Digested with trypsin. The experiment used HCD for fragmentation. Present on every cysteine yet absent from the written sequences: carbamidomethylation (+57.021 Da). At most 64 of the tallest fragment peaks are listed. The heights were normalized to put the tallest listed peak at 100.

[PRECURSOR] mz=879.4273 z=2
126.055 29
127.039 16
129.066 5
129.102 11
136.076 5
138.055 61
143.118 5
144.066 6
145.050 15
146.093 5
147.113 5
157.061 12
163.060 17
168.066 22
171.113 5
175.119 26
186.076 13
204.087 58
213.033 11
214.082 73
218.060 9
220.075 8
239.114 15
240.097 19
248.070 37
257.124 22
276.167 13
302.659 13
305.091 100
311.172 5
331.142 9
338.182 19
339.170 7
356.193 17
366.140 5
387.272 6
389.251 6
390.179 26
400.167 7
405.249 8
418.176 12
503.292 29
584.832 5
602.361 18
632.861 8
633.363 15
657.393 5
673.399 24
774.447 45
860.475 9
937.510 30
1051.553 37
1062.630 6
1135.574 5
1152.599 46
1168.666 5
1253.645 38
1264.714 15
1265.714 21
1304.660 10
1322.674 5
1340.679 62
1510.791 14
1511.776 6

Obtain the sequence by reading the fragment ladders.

A neutral mass of 1756.840 Da follows from the precursor at m/z 879.4273 with charge 2+.

Take water plus a proton (19.018) as the start and read the y series from the C-terminus:
y1 175.119: +156.101 = R
y2 276.167: +101.048 = T
y3 389.251: +113.084 = L/I
y4 503.292: +114.041 = N
y5 602.361: +99.069 = V
y6 673.399: +71.038 = A
y7 774.447: +101.048 = T
y8 937.510: +163.063 = Y
y9 1051.553: +114.043 = N
y10 1152.599: +101.046 = T
y11 1253.645: +101.046 = T
y12 1340.679: +87.034 = S
y14 1510.791: +170.112 = maybe A + V, or G + L/I; order not shown
How far from the last y ion to MH+? 247.06 = maybe C(+57.02) + S; order not shown

b series, N-terminal end first, starting from the mass of a proton (1.007):
b2 248.070: +247.063 = maybe C(+57.02) + S; order not shown
b3 305.091: +57.021 = G
b4 418.176: +113.085 = L/I

Partial sequence: [gap 247.063]GLSTTNYTAVNLTR. Leu and Ile weigh the same, so both are written L.

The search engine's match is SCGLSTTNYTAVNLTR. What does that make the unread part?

Gap 247.063 -> SC(+57.02) (247.063)
Whole peptide: calculated 1756.841 Da, measured 1756.840.

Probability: 0.99
Assignments:
136.076,imm(Y)
143.118,int GL-CO
171.113,int GL
175.119,y1
218.060,int CG
220.075,a2
248.070,b2
276.167,y2
305.091,b3
331.142,int CGL
389.251,y3
390.179,a4
400.167,b4-H2O
418.176,b4
503.292,y4
602.361,y5
673.399,y6
774.447,y7
937.510,y8
1051.553,y9
1135.574,y10-NH3
1152.599,y10
1253.645,y11
1322.674,y12-H2O
1340.679,y12
1510.791,y14